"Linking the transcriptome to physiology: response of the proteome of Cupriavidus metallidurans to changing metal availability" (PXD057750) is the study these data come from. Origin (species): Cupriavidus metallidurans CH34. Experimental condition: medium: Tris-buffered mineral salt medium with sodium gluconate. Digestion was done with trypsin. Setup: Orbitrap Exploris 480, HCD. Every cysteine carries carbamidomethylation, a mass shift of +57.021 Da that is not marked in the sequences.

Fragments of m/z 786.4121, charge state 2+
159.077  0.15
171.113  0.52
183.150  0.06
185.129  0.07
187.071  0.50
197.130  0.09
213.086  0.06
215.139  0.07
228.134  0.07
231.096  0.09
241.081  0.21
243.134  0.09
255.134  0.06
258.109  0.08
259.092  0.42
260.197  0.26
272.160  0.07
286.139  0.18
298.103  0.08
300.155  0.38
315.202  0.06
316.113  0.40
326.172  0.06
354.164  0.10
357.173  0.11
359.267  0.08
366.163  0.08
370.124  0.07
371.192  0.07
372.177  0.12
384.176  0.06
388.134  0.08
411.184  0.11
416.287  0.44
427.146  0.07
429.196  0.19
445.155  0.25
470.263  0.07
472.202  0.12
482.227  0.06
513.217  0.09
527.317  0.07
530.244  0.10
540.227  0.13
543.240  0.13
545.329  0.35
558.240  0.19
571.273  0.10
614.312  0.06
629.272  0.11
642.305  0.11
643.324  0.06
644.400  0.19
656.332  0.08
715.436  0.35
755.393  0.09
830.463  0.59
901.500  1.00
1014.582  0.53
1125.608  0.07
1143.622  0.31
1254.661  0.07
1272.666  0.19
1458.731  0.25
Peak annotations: y2 +LK = 260.197, y3 +V = 359.267, y4 +G = 416.287, y5 +E = 545.329, y6 +V = 644.400, y7 +A = 715.436, y8 +D = 830.463, y9 +A = 901.500, y10 +L = 1014.582, y11 +E = 1143.622, y12 +E = 1272.666, y14 +GE = 1458.731, b2 +IG = 171.113, b3 +E = 300.155, b4 +E = 429.196, b5 +E = 558.240, y5-H2O = 527.317, y11-H2O = 1125.608, y12-H2O = 1254.661, b4-H2O = 411.184, b5-H2O = 540.227, a3 = 272.160, a5 = 530.244, internal-GE-CO = 159.077, internal-LA = 185.129, internal-GE = 187.071, internal-EL-CO = 215.139, internal-EE-CO = 231.096, internal-EE-H2O = 241.081, internal-EL = 243.134, internal-ADA = 258.109, internal-EE = 259.092, internal-DAV = 286.139, internal-GEE-H2O = 298.103, internal-GEE = 316.113, internal-EEL-H2O = 354.164, internal-EEE-H2O = 370.124, internal-LADA = 371.192, internal-EEL = 372.177, internal-EEE = 388.134, internal-GEEE = 445.155
Call: IGEEELADAVEGVLK
ID confidence: confident
PTMs: none
Calculated monoisotopic mass: 1570.8090 Da
Protein's organism: Cupriavidus metallidurans
Neutral mass: 1570.810 Da
Order taken from the database: L14-K15